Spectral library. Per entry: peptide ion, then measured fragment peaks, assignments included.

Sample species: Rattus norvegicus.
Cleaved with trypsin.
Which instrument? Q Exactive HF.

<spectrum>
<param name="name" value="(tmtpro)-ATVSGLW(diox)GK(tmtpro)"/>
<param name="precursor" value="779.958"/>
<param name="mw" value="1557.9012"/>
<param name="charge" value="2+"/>
<productMz>110.071 175.119 230.170 233.180 305.214 323.225 348.257 376.252 388.289 451.320 477.299 508.341 548.374 563.347 576.368 663.400 708.400 720.422 726.412 805.510 833.505 891.438 897.522 983.549 984.551 1034.568 1045.542 1051.574 1082.620 1183.665 1334.649 1337.777 1338.659 1380.762 1384.775 1398.774 1402.787 1495.787 1541.902 1559.913</productMz>
<ab>8 5 12 9 11 6 6 18 4 14 16 40 8 9 15 11 7 17 12 10 29 5 4 7 10 7 5 33 5 8 11 5 11 16 12 60 48 15 11 100</ab>
<label>"" "" "" "" "tag ion" "" "a1" "b1" "" "y1" "b2" "y2" "a3" "" "b3" "b4" "y3-H2O" "b5" "y3" "a6" "b6" "" "" "y6" "" "" "" "b7" "y7" "y8" "" "" "" "" "" "" "" "" "" ""</label>
</spectrum>
Certainty: 0.90

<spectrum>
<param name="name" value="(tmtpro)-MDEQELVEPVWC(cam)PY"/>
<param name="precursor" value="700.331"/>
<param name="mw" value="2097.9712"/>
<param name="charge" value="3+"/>
<productMz>120.081 136.076 159.092 169.134 197.129 204.113 229.118 240.098 241.082 245.077 255.159 258.108 279.134 319.122 347.117 348.257 383.208 436.255 439.165 446.233 451.320 543.239 551.282 564.404 596.286 652.330 680.325 689.416 697.351 780.390 806.423 808.383 818.458 909.429 937.426 946.517 1022.513 1050.510 1149.579 1278.621</productMz>
<ab>12 6 29 13 13 4 4 4 6 3 5 6 66 5 7 12 9 16 10 7 12 10 29 4 4 4 37 7 8 5 4 41 6 9 100 6 4 39 18 20</ab>
<label>"" "immonium Y" "immonium W" "PV-CO internal" "PV internal" "" "VE internal" "EQ-H2O internal" "" "DE internal" "" "EQ internal" "y2" "WC(cam)-CO internal" "WC(cam) internal" "" "PVW internal" "b1" "y3" "" "" "PVWC(cam) internal" "b2" "" "" "a3" "b3" "" "" "a4" "" "b4" "" "a5" "b5" "" "a6" "b6" "b7" "b8"</label>
</spectrum>
Certainty: 0.99

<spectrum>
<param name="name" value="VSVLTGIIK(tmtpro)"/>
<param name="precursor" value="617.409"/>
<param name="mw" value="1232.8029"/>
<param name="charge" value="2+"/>
<productMz>110.071 120.081 136.076 143.118 159.092 159.113 169.097 185.165 187.108 215.139 230.170 254.150 268.166 272.161 286.176 305.215 323.225 357.250 383.229 388.288 404.284 422.240 440.250 451.320 504.354 522.357 539.319 564.404 567.277 636.298 637.400 663.309 677.489 727.308 734.510 762.378 798.382 826.376 835.557 948.642</productMz>
<ab>11 12 8 5 31 9 6 6 20 11 12 8 54 10 10 13 9 5 8 7 12 8 8 100 14 5 6 99 6 8 7 5 19 11 65 5 6 10 58 11</ab>
<label>"" "" "" "" "" "a2" "b2-H2O" "" "b2" "LT internal" "" "LTG-H2O internal" "b3-H2O" "LTG internal" "b3" "tag ion" "" "" "" "" "" "" "" "y1" "" "" "b6-H2O" "y2" "" "" "" "" "y3" "" "y4" "" "" "" "y5" "y6"</label>
</spectrum>
Certainty: 0.99

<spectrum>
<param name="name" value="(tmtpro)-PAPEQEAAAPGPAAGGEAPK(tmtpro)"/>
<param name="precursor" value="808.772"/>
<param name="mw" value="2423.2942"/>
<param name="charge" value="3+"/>
<productMz>155.081 169.097 226.119 230.170 240.134 252.134 258.108 295.176 305.214 323.171 355.161 366.213 388.288 394.208 451.320 473.304 484.203 547.370 548.373 619.410 637.294 699.399 708.331 748.453 805.474 827.458 862.495 933.532 956.501 1027.538 1070.581 1098.575 1101.625 1141.618 1158.644 1169.612 1255.697 1326.729 1557.774 1616.880</productMz>
<ab>10 6 6 7 6 7 9 9 9 20 10 11 6 20 14 67 10 6 100 28 12 34 15 7 15 33 42 18 65 43 6 70 23 8 11 76 85 9 9 6</ab>
<label>"PG internal" "AP internal" "APG internal" "" "AAP internal" "PGP internal" "EQ internal" "" "tag ion" "APGP internal" "PEQ internal" "y4-NH3²⁺" "" "PGPAA internal" "y1" "b2" "PEQE internal" "" "y2" "y3" "" "b4" "" "y4" "y5" "b5" "y6" "y7" "b6" "b7" "a8" "b8" "y9" "y10-NH3" "y10" "b9" "y11" "y12" "" ""</label>
</spectrum>
Certainty: 0.99